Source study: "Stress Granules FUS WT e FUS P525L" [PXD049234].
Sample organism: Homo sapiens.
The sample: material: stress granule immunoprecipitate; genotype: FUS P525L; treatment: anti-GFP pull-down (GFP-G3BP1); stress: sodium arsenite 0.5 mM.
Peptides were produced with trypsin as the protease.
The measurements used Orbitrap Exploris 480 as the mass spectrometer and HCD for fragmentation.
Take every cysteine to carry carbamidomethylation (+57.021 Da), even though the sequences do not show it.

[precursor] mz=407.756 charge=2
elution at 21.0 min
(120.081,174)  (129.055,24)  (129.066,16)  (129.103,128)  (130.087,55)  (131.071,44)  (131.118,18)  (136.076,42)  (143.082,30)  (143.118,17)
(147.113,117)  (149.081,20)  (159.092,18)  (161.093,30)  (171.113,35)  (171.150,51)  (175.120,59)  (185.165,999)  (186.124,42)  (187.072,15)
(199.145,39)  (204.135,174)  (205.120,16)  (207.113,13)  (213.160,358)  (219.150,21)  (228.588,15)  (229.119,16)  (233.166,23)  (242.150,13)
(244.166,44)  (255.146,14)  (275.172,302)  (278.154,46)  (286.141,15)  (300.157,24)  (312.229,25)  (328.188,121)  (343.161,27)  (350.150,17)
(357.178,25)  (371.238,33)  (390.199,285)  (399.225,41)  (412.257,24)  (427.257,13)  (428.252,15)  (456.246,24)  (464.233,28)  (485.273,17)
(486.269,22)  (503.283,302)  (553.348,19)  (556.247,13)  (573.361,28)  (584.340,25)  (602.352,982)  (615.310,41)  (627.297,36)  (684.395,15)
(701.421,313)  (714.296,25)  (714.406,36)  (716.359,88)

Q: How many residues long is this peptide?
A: 8 residues.

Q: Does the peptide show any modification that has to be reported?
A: No modifications to list.

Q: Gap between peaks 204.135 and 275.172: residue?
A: The gap equals 71.037 and corresponds to alanine (A), which has a residue mass of 71.037.

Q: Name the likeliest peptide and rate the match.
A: IVVLDAGK
Estimated confidence: 0.99

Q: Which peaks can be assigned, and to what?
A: 147.113 y1 | 204.135 y2 | 275.172 y3 | 390.199 y4 | 503.283 y5 | 602.352 y6 | 701.421 y7 | 213.160 b2 | 312.229 b3 | 129.103 y1-H2O | 130.087 y1-NH3 | 186.124 y2-H2O | 485.273 y5-H2O | 584.340 y6-H2O | 684.395 y7-NH3 | 185.165 a2 | 129.066 int. AG | 171.150 int. VV-CO | 187.072 int. DA | 199.145 int. VV | 229.119 int. LD | 300.157 int. LDA | 328.188 int. VLD | 357.178 int. LDAG | 399.225 int. VLDA | 427.257 int. VVLD